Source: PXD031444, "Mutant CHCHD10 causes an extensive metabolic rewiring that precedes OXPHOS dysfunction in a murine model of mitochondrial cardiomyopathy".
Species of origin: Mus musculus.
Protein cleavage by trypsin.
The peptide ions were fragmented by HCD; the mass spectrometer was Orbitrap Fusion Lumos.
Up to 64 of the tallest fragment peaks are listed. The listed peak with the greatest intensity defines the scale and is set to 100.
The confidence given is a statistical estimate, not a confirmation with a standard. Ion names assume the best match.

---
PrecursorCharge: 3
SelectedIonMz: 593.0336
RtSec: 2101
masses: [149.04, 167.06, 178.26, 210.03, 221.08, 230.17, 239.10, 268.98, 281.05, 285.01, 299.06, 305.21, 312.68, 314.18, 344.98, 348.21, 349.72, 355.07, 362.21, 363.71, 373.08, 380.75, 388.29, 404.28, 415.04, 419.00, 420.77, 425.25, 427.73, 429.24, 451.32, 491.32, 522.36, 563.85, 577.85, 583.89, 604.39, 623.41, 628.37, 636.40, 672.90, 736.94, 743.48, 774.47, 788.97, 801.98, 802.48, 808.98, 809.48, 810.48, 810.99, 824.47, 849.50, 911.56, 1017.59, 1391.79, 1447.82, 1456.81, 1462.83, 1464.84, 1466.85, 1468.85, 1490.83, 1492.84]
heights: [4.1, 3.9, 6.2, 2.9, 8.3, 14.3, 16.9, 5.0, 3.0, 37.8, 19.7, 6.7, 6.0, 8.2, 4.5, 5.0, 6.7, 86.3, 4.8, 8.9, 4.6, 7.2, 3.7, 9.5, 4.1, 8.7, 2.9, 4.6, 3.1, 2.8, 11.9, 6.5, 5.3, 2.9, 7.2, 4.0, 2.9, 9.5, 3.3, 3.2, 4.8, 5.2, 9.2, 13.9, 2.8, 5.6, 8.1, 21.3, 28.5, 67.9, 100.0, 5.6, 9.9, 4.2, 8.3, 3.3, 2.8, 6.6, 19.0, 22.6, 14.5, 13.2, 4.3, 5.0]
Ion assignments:
451.32	y1
522.36	y2
623.41	y3
849.50	y5
425.25	y5++
1017.59	y7
404.28	b1
491.32	b2
604.39	b3
380.75	b4++
577.85	b8++
628.37	b9++
743.48	b4-NH3
420.77	b5-NH3++
911.56	b6-NH3
305.21	tag ion
Interpretation: (tmtpro)-VSIRPAPETAK(tmtpro) (highly likely)
Mods: a TMTpro tag on the N-terminus and a TMTpro tag on K11; Precursor error: +2.0 ppm; Intensity explained: 14%; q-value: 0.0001; Source protein: Complement C3 (C3, P01027); Residues: 1365-1375; Taxon: Mus musculus; Precursor neutral mass: 1776.079 Da; Residues the ladder does not order: P5-A6, P7-E8